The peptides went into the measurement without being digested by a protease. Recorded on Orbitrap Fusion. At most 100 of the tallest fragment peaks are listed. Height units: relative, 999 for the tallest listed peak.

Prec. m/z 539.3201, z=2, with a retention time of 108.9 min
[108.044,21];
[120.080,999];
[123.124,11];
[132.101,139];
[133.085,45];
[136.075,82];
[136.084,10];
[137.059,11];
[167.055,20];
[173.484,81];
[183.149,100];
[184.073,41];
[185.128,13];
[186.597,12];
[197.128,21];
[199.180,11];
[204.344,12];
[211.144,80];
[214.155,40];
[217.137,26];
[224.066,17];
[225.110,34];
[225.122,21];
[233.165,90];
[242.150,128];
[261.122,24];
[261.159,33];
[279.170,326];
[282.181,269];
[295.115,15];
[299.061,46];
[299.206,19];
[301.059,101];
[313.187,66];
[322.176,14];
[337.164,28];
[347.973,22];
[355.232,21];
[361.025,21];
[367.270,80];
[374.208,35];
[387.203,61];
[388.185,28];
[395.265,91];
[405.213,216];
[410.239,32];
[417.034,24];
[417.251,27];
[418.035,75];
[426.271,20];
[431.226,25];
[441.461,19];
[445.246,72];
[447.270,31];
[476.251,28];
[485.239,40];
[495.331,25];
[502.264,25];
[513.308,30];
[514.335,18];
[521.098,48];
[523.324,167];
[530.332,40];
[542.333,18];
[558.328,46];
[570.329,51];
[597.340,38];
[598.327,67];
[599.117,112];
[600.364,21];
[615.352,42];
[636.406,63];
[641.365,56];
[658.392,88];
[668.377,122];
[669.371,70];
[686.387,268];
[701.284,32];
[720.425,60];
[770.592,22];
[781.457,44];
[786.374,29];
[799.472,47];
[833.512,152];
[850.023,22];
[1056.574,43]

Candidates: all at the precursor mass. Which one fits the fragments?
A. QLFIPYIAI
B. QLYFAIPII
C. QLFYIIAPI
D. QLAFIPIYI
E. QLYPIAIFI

E, that is, QLYPIAIFI.

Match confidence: very high, 99%
Explained peaks: 132.101 [y1+] | 279.170 [y2+] | 242.150 [b2+] | 405.213 [b3+] | 502.264 [b4+] | 615.352 [b5+] | 686.387 [b6+] | 799.472 [b7+] | 261.159 [y2-H2O+] | 225.122 [b2-NH3+] | 387.203 [b3-H2O+] | 388.185 [b3-NH3+] | 485.239 [b4-NH3+] | 597.340 [b5-H2O+] | 598.327 [b5-NH3+] | 668.377 [b6-H2O+] | 781.457 [b7-H2O+] | 214.155 [a2+] | 658.392 [a6+] | 183.149 [int. PI-CO] | 185.128 [int. IA] | 211.144 [int. PI] | 261.122 [int. YP] | 282.181 [int. PIA] | 374.208 [int. LYP] | 395.265 [int. PIAI] | 445.246 [int. YPIA] | 542.333 [int. PIAIF] | 120.080 [immonium F] | 136.075 [immonium Y]